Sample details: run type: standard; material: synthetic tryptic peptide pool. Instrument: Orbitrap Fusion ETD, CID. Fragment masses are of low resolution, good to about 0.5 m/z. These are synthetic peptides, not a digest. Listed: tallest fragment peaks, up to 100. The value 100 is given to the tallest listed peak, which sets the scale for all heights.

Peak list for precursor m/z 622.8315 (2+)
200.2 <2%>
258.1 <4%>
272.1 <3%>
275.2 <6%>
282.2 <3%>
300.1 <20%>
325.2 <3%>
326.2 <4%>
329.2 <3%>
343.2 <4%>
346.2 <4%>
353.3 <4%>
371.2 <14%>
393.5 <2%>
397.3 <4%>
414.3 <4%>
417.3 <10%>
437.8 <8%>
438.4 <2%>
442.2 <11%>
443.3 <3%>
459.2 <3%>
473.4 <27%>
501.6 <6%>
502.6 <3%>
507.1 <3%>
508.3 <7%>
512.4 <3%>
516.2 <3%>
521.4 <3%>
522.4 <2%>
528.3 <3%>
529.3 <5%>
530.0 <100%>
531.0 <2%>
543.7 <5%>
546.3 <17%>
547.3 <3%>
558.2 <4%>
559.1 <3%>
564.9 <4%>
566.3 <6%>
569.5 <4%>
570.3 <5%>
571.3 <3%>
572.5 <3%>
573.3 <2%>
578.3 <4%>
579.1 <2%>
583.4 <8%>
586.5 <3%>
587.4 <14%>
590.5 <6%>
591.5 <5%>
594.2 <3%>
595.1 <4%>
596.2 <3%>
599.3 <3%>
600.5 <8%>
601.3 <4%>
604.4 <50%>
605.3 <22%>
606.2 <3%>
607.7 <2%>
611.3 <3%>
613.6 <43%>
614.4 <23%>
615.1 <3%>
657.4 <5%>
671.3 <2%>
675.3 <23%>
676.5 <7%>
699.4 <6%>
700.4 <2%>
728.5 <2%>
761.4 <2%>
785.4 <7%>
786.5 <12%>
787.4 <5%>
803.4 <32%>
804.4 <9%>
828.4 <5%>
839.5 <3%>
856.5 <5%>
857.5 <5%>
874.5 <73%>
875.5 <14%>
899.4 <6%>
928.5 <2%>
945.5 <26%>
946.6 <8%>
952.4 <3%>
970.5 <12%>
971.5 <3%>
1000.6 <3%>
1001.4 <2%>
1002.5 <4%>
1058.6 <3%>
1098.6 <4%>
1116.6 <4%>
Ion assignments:
275.2	y2 +KK
346.2	y3 +A
417.3	y4 +A
546.3	y5 +E
675.3	y6 +E
803.4	y7 +Q
874.5	y8 +A
437.8	y8++
945.5	y9 +A
473.4	y9++
1058.6	y10 +L
530.0	y10++
587.4	y11++ +D
300.1	b3 +ADL
371.2	b4 +A
442.2	b5 +A
570.3	b6 +Q
699.4	b7 +E
828.4	b8 +E
899.4	b9 +A
970.5	b10 +A
1098.6	b11 +K
528.3	y5-H2O
529.3	y5-NH3
657.4	y6-H2O
785.4	y7-H2O
786.5	y7-NH3
856.5	y8-H2O
282.2	b3-H2O
353.3	b4-H2O
952.4	b10-H2O
272.1	a3
343.2	a4
414.3	a5
613.6	prec-H2O++
443.3	b5 isotope
547.3	y5 isotope
571.3	b6 isotope
676.5	y6 isotope
700.4	b7 isotope
787.4	y7-NH3 isotope
804.4	y7 isotope
875.5	y8 isotope
946.6	y9 isotope
971.5	b10 isotope
Proposed peptides:
- ADLAAQEEAAKK | confident, 99%
Modified residues: none | Calculated mass: 1243.6408 Da | Share of listed intensity explained: 68% | Bond coverage: 11 of 11 | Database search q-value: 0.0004 | Termini: one end was not made by the enzyme | Order not shown by the fragments: none